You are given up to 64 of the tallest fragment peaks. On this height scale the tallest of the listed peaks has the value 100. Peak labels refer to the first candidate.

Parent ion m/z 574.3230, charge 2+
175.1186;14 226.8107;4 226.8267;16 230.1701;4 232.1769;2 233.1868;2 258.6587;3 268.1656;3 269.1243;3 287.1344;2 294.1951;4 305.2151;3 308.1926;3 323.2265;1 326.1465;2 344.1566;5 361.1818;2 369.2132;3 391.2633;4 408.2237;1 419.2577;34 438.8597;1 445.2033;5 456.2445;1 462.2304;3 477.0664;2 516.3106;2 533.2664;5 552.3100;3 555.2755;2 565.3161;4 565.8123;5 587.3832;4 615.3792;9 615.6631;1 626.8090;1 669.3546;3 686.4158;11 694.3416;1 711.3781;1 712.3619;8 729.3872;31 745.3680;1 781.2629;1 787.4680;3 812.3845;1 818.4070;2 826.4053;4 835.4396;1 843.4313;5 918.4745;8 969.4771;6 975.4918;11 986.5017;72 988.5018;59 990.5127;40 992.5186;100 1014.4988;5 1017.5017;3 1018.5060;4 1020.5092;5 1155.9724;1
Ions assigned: y1+ +R at 175.1186, y3+ +GE at 361.1818, y4+ +T at 462.2304, y5+ +A at 533.2664, y7+ +PV at 729.3872, b1+ +(tmtpro)-N at 419.2577, b2+ +P at 516.3106, b3+ +V at 615.3792, b4+ +A at 686.4158, b5+ +T at 787.4680, y2-NH3+ at 287.1344, y3-NH3+ at 344.1566, y4-NH3+ at 445.2033, y7-H2O+ at 711.3781, y7-NH3+ at 712.3619, a1+ at 391.2633, a3+ at 587.3832, prec-H2O++ at 565.3161, prec-NH3++ at 565.8123, int(PVA) at 268.1656, int(PVAT) at 369.2132, int(PVATGE) at 555.2755, tag ion at 305.2151
Best hit: (tmtpro)-NPVATGER
Estimated probability: 99%
Modifications: a TMTpro tag on the N-terminus | Calculated mass: 1146.6318 Da | Error: -0.3 ppm | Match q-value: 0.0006 | Measured neutral mass: 1146.631 Da

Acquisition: Protein cleavage by trypsin. The instrument in this experiment was Orbitrap Fusion Lumos.